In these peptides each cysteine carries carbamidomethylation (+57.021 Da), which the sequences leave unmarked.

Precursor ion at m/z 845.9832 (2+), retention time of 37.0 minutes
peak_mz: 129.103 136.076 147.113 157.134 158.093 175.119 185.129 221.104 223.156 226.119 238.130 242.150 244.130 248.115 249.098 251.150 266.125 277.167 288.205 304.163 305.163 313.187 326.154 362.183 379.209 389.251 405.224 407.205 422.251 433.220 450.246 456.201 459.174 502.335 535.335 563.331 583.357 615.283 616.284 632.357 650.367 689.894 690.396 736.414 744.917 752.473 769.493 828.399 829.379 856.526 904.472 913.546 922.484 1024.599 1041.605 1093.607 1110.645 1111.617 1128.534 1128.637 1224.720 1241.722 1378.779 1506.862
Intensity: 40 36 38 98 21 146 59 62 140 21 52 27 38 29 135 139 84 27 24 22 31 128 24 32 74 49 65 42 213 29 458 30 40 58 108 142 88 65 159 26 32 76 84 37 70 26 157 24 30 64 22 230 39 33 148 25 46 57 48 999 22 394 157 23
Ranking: {"AIQHISQGSPGILTLR": "very strong, 99%"}
Explained intensity: 77%; Species: Homo sapiens; Measured neutral mass: 1689.952 Da; Order not fixed by the main ion series: A1-I2, P10-I12
What each peak is:
mz,ion
157.13,a2
158.09,y1-NH3
175.12,y1
185.13,b2
223.16,int(HI-CO)
238.13,int(QH-CO)
242.15,int(IQ)
251.15,int(HI)
266.13,int(QH)
288.21,y2
313.19,b3
379.21,int(IQH)
389.25,y3
422.25,a4
433.22,b4-NH3
450.25,b4
502.34,y4
535.34,a5
563.33,b5
632.36,b6-H2O
650.37,b6
689.89,y13²⁺
690.40,y13²⁺ M+1
744.92,y14-H2O²⁺
752.47,y7-NH3
769.49,y7
856.53,y8
904.47,b9-H2O
913.55,y9
1041.61,y10
1111.62,y11-NH3
1128.64,y11
1241.72,y12
1378.78,y13

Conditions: Taxon: Homo sapiens. Sample conditions: clinical group: histologically normal; time: adult; material: monocytes; extract: basic reversed-phase peptide fractionation; method: basic reversed-phase fractionation, LTQ Orbitrap Elite; fraction: 02. MS/MS fragmentation: HCD.